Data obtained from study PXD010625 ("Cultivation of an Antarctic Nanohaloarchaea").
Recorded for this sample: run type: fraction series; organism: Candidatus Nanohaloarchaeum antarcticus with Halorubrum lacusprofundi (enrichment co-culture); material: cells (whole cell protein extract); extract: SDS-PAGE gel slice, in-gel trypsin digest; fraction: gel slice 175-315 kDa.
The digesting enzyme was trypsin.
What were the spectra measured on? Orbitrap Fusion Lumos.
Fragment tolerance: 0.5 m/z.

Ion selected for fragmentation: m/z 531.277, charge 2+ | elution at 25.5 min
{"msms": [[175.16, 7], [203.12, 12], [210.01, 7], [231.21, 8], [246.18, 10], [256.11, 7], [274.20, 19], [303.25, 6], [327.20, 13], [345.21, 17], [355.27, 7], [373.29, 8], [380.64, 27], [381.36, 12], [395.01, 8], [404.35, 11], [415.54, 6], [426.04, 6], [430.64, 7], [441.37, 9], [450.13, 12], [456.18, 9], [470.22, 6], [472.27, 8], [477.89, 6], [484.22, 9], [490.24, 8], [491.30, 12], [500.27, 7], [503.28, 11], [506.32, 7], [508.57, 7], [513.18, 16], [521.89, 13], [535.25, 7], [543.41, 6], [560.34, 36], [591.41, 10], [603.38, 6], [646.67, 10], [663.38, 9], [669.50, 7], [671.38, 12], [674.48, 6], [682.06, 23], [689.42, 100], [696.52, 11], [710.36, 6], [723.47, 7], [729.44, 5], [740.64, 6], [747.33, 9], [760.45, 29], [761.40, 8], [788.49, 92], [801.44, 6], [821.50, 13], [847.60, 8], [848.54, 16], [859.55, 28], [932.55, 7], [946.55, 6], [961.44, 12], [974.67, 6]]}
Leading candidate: SN[+0.9840]AVEGVTGVK
Conf.: 95%
Alternative assignments: none found
Modifications: deamidation on N2
Theoretical neutral mass: 1060.5401 Da
Share of listed intensity explained: 48%
Bond coverage: 8 of 10
Peak assignments: 175.16 -> a2, 203.12 -> b2, 246.18 -> y2 or a3, 256.11 -> b3-H2O, 274.20 -> b3, 303.25 -> y3, 345.21 -> a4 or y7(2+), 355.27 -> b4-H2O, 373.29 -> b4, 404.35 -> y4, 484.22 -> b5-H2O, 503.28 -> y5, 543.41 -> y6-NH3, 560.34 -> y6, 671.38 -> y7-H2O, 689.42 -> y7, 788.49 -> y8, 859.55 -> y9, 974.67 -> y10